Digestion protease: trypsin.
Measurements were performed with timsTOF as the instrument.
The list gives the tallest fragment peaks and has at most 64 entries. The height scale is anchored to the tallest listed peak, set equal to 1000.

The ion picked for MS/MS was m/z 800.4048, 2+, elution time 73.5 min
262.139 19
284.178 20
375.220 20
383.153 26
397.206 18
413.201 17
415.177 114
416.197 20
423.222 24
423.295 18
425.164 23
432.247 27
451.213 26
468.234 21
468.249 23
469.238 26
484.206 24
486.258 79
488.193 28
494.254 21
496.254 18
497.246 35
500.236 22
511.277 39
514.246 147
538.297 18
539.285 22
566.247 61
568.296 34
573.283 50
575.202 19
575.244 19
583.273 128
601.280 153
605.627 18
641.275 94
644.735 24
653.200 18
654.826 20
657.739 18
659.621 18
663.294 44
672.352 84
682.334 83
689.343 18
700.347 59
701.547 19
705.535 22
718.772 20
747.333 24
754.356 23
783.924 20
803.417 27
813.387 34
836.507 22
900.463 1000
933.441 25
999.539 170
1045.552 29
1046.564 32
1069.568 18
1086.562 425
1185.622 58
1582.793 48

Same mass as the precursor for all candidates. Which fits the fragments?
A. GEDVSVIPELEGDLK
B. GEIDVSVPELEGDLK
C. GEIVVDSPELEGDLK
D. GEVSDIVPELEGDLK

B; GEIDVSVPELEGDLK.

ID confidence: 0.99
Peaks accounted for: 375.22 (y3), 413.20 (int(SVPE)), 415.18 (b4), 432.25 (y4), 514.25 (b5), 573.28 (a6), 583.27 (b6-H2O), 601.28 (b6), 641.28 (int(PELEGD)), 672.35 (a7), 682.33 (b7-H2O), 700.35 (b7), 803.42 (y7), 900.46 (y8), 999.54 (y9), 1086.56 (y10), 1185.62 (y11)